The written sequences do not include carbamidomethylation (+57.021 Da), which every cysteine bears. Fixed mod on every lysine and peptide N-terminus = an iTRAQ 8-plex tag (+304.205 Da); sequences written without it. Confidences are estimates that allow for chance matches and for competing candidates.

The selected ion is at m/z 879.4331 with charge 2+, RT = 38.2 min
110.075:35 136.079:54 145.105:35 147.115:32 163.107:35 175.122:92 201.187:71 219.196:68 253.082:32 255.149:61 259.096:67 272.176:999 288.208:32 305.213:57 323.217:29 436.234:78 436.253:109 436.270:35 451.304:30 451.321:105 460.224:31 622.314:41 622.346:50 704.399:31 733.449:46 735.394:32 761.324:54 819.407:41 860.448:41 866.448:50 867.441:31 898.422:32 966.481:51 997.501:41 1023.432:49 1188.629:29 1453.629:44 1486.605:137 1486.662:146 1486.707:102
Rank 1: MWIFDTTDGDPR (confidence 0.90)
Chemical formula: C71[13C]7H116N19[15N]O24S | Error: +6.8 ppm | Share of listed intensity explained: 50% | Cleavages seen: 5 of 11 | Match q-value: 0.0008 | Precursor neutral mass: 1756.852 Da | Order taken from the database: W2-I3, F4-D5, T6-D10
Annotated peaks: 175.12 [y1], 272.18 [y2], 1023.43 [y9], 436.25 [b1], 997.50 [b5], 1486.66 [b10], 255.15 [y2-NH3], 305.21 [intact tag]

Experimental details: The sample comes from Arachis hypogaea. iTRAQ-labelled peptides pooled, fractionated by high-pH (pH 9.8) reversed-phase HPLC on a Prominence system, fractions analysed on a TripleTOF 5600. Experimental condition: run type: fraction series; material: shell; extract: high-pH reversed-phase peptide fraction; itraq channels: mixed treatment conditions. Enzymatic digestion was performed using trypsin. These spectra were measured on TripleTOF 5600.